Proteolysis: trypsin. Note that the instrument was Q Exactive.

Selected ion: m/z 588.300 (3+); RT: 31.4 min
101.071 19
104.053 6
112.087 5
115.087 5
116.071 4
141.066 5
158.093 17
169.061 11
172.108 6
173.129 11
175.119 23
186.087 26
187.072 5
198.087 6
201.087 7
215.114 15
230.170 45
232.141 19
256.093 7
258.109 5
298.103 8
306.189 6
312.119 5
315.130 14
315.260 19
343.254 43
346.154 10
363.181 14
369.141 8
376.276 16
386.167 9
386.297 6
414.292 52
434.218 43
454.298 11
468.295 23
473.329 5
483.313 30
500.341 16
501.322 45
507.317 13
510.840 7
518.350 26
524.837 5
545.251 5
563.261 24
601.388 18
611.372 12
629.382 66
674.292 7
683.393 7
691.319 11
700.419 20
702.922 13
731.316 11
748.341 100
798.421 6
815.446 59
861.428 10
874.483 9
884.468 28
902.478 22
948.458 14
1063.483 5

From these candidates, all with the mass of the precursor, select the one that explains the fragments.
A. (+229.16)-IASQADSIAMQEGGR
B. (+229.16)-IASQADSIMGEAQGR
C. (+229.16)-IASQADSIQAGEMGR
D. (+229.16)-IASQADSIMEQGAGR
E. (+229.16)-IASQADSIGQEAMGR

It's E: (+229.16)-IASQADSIGQEAMGR.

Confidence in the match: 99%
Labelled peaks:
748.341 y7
629.382 b4
815.446 b6
414.292 b2
501.322 b3
230.170 tag ion
343.254 b1
434.218 y4
483.313 b3-H2O
884.468 b7-H2O
186.087 internal-GQ
563.261 y5
175.119 y1
902.478 b7
700.419 b5
315.260 a1
232.141 y2
101.071 immonium Q
601.388 a4
158.093 y1-NH3
215.114 y2-NH3
948.458 y9
363.181 y3
315.130 internal-QAD
611.372 b4-H2O
691.319 y6
731.316 y7-NH3
346.154 y3-NH3
861.428 y8
874.483 a7
386.167 internal-GQEA
674.292 y6-NH3
683.393 b5-NH3
201.087 internal-EA
798.421 b6-NH3
386.297 a2
104.053 immonium M
473.329 a3
187.072 internal-AD
1063.483 y10
112.087 immonium R-NH3
258.109 internal-QE
545.251 y5-H2O